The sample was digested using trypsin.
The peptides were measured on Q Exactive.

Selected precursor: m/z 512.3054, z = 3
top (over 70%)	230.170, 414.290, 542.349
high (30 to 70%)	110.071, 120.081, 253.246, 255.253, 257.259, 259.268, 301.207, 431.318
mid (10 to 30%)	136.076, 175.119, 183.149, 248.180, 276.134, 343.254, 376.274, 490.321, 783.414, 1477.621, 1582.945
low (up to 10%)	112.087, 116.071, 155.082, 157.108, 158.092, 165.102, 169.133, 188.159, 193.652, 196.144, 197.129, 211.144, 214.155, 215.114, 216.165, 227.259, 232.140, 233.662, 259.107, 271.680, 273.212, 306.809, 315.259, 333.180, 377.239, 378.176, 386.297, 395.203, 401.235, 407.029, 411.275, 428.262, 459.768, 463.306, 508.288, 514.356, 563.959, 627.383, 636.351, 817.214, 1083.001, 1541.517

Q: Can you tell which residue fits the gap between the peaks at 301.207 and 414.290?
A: The two peaks differ by 113.083; this matches leucine or isoleucine (L/I), residue mass 113.084.

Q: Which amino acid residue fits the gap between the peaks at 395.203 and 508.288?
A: Spacing 113.085 -> leucine or isoleucine (L/I), residue mass 113.084.

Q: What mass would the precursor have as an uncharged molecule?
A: 1533.894 Da, i.e. (m/z − 1.00728) × 3.

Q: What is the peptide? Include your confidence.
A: [+229.1629]-ALQPIFQIYGR
Match probability: 0.99

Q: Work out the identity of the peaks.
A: 112.087 -> immonium R-NH3; 120.081 -> immonium F; 136.076 -> immonium Y; 157.108 -> y1-H2O; 158.092 -> y1-NH3; 175.119 -> y1; 215.114 -> y2-NH3; 230.170 -> intact tag; 232.140 -> y2; 273.212 -> a1; 301.207 -> b1; 378.176 -> y3-NH3; 386.297 -> a2; 395.203 -> y3; 414.290 -> b2; 508.288 -> y4; 514.356 -> a3; 542.349 -> b3; 636.351 -> y5; 783.414 -> y6

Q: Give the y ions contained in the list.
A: y1, y2, y3, y4, y5 and y6.

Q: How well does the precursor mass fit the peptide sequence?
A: A theoretical m/z of 512.3030 puts the error at +4.8 ppm.

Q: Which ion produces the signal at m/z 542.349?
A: Ion b3 is the peak at m/z 542.349: the first 3 residues (ALQ), charge 1+.

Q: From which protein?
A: 4-hydroxy-4-methyl-2-oxoglutarate aldolase (KIW84_033423, A0A9D4XWV6, Pisum sativum), residues 24 to 34.